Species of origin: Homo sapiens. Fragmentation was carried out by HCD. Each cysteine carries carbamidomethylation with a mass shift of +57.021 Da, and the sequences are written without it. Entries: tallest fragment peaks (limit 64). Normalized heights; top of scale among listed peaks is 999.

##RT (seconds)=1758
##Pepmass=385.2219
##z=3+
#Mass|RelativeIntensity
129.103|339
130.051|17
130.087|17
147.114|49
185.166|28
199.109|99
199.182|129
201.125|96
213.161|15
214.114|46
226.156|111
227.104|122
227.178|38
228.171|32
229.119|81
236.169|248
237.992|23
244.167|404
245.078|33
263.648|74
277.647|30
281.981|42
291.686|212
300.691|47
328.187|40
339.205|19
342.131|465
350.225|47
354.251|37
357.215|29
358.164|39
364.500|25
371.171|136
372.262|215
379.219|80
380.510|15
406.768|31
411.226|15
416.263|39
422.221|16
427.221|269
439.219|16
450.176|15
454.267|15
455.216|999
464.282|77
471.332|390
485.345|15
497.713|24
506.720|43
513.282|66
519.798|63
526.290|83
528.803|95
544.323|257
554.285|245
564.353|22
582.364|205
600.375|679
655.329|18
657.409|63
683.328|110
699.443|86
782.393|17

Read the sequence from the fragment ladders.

Since the precursor at m/z 385.2219 has charge 3+, its neutral mass is 1152.644 Da.

For the y series, read from the C-terminus and start from water plus a proton (19.018):
y1 147.114: +128.096 = K
y2 244.167: +97.053 = P
y3 372.262: +128.095 = K
y4 471.332: +99.070 = V
y5 600.375: +129.043 = E
y6 699.443: +99.068 = V
From the final y ion to the full peptide (MH+): 454.21 = a gap, left open

b-ion ladder, read starting at the N-terminus, from a single proton (1.007):
b2 227.104: +226.097 = a mass that would fit E + P
b3 342.131: +115.027 = D
b4 455.216: +113.085 = L/I
b5 554.285: +99.069 = V
b6 683.328: +129.043 = E
b7 782.393: +99.065 = V
Between the last b ion and the whole peptide (MH+ - H2O): 353.25 = a gap, left open

These singly charged ions give only part of the sequence: [226.097 Da]DLVEVKPK. I and L are not distinguished.

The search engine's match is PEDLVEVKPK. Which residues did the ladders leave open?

- PE: calculated 226.095, observed 226.097
The peptide's calculated mass is 1152.639 Da.

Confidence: near certain, 99%
Peaks accounted for: 147.114 [y1]; 244.167 [y2]; 372.262 [y3]; 471.332 [y4]; 236.169 [y4++]; 600.375 [y5]; 300.691 [y5++]; 699.443 [y6]; 350.225 [y6++]; 406.768 [y7++]; 464.282 [y8++]; 528.803 [y9++]; 227.104 [b2]; 342.131 [b3]; 455.216 [b4]; 554.285 [b5]; 683.328 [b6]; 782.393 [b7]; 129.103 [y1-H2O]; 130.087 [y1-NH3]; 226.156 [y2-H2O]; 354.251 [y3-H2O]; 582.364 [y5-H2O]; 291.686 [y5-H2O++]; 519.798 [y9-H2O++]; 199.109 [a2]; 427.221 [a4]; 526.290 [a5]; 655.329 [a6]; 379.219 [precursor-H2O+++]; 185.166 [internal-LV-CO]; 201.125 [internal-DL-CO]; 213.161 [internal-LV]; 228.171 [internal-VK]; 229.119 [internal-DL]; 245.078 [internal-ED]; 328.187 [internal-DLV]; 339.205 [internal-EVK-H2O]; 357.215 [internal-EVK]; 358.164 [internal-EDL]; 454.267 [internal-EVKP]